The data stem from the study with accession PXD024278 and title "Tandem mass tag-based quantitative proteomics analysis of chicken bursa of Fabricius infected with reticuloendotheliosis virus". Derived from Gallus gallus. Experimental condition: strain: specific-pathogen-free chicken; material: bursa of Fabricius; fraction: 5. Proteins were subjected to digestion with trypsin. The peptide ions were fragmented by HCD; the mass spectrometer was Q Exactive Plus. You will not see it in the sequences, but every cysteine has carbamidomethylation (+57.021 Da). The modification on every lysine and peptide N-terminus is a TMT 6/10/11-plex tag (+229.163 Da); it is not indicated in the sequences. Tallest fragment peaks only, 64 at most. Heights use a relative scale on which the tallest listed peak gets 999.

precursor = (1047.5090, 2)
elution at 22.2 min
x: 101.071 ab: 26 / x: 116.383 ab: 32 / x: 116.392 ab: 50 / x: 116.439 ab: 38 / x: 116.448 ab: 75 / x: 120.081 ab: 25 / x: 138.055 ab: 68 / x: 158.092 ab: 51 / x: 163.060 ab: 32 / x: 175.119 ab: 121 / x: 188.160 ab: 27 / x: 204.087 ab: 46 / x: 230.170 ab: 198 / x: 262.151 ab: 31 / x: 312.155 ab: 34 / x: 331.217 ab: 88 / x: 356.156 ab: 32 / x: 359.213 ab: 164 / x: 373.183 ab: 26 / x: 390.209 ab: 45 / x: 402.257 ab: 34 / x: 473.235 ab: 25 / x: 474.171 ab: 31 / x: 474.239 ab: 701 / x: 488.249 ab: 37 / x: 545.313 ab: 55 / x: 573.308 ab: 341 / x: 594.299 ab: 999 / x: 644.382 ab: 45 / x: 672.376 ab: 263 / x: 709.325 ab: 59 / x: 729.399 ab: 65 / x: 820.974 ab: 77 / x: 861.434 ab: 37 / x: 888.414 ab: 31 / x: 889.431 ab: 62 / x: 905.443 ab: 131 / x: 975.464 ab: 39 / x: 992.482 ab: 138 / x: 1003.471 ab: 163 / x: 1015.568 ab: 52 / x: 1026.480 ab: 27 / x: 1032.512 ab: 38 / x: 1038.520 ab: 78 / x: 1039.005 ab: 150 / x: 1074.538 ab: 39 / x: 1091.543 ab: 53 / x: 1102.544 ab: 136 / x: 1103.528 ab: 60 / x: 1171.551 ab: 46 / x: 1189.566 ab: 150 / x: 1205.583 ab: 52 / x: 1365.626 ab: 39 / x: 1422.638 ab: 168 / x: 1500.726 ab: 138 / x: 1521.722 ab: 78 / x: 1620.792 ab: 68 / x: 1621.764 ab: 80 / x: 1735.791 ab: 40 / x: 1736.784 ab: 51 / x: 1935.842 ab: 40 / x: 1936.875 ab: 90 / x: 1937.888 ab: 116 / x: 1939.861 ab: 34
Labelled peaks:
mz,ion
175.119,y1 +R
262.151,y2 +S
390.209,y3 +Q
594.299,y5 +GF
709.325,y6 +D
905.443,y8 +PV
992.482,y9 +S
1091.543,y10 +V
1205.583,y11 +N
1365.626,y12 +C
1422.638,y13 +G
1521.722,y14 +V
1620.792,y15 +V
1735.791,y16 +D
359.213,b1 +E
474.239,b2 +D
573.308,b3 +V
672.376,b4 +V
729.399,b5 +G
889.431,b6 +C
1003.471,b7 +N
1102.544,b8 +V
1189.566,b9 +S
1500.726,b12 +PVD
158.092,y1-NH3
373.183,y3-NH3
888.414,y8-NH3
975.464,y9-NH3
1074.538,y10-NH3
1171.551,b9-H2O
331.217,a1
545.313,a3
644.382,a4
861.434,a6
1038.520,p-H2O++
1039.005,p-NH3++
312.155,PVD internal
101.071,immonium Q
120.081,immonium F
230.170,intact tag
1736.784,y16 isotope
Likeliest peptide: EDVVGCNVSPVDGFQSR (very high, 99%)
Mods: only the fixed ones; Mass error: -0.8 ppm; Cleavages seen: 14 of 16; Species: Gallus gallus; Precursor neutral mass: 2093.003 Da